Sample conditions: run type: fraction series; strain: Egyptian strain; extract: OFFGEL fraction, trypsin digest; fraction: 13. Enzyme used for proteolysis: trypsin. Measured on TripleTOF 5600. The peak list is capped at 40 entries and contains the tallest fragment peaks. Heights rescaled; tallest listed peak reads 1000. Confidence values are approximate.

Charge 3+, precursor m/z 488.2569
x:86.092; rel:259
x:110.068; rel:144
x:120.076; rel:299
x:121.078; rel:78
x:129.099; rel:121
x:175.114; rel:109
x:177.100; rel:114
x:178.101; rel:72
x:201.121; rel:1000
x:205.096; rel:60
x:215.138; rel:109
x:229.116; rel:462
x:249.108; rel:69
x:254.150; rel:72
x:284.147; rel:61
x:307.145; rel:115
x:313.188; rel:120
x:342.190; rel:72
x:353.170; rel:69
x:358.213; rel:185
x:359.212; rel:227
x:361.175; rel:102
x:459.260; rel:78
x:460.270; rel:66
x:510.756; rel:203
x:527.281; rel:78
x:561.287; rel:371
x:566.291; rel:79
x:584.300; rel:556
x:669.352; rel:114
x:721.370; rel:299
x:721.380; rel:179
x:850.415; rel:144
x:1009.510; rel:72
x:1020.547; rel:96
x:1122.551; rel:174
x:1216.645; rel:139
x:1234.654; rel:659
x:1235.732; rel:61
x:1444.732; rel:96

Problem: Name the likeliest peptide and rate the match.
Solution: DLLTGLEHGGGTHR 90%

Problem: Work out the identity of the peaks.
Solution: 175.114 = y1, 527.281 = y5, 584.300 = y6, 721.370 = y7, 361.175 = y7²⁺, 850.415 = y8, 1020.547 = y10, 510.756 = y10²⁺, 561.287 = y11²⁺, 1234.654 = y12, 229.116 = b2, 342.190 = b3, 566.291 = y6-H2O, 284.147 = y6-NH3²⁺, 1216.645 = y12-H2O, 201.121 = a2, 215.138 = int LT

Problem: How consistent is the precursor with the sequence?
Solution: The error is +11.2 ppm, given a calculated m/z of 488.2514.

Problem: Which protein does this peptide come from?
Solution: Heat shock protein (HSP-25_2, A0A922LY55), residues 27 to 40 (other genes whose proteins hold it: 1).